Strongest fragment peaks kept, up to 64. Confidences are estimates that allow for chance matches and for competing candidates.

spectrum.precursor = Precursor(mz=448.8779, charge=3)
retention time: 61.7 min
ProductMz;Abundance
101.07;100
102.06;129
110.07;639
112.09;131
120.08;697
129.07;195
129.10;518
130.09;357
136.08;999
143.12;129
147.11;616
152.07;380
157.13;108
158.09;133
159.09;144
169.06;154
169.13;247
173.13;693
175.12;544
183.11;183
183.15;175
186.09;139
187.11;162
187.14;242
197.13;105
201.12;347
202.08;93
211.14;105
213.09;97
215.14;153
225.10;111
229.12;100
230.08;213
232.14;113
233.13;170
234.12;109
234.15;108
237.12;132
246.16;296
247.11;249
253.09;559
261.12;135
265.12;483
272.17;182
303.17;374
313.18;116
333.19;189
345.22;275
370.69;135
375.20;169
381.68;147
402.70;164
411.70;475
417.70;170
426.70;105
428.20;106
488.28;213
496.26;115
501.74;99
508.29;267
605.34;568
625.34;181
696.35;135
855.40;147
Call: LDNFDDHLEAR (99%)
Elemental formula: C57H85N17O21
Calculated monoisotopic mass: 1343.6106 Da
Mass error: +0.9 ppm
Explained intensity: 26%
Cleavages seen: 9 of 10
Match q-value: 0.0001
Measured neutral mass: 1343.612 Da
Order taken from the database: L1-D2
Assigned peaks:
m/z 102.06: Imm-E
m/z 110.07: Imm-H
m/z 112.09: Imm-R-17
m/z 120.08: Imm-F
m/z 158.09: y1-17
m/z 175.12: y1
m/z 201.12: a2
m/z 229.12: b2
m/z 246.16: y2
m/z 313.18: y5^2
m/z 370.69: y6^2
m/z 375.20: y3
m/z 428.20: y7^2
m/z 488.28: y4
m/z 501.74: y8^2
m/z 625.34: y5
m/z 855.40: y7

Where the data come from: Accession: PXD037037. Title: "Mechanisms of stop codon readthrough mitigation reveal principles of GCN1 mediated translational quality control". Species listed for the study: Caenorhabditis elegans and Homo sapiens. The peptides result from digestion with trypsin. The measurements used Q Exactive HF as the mass spectrometer and HCD for fragmentation.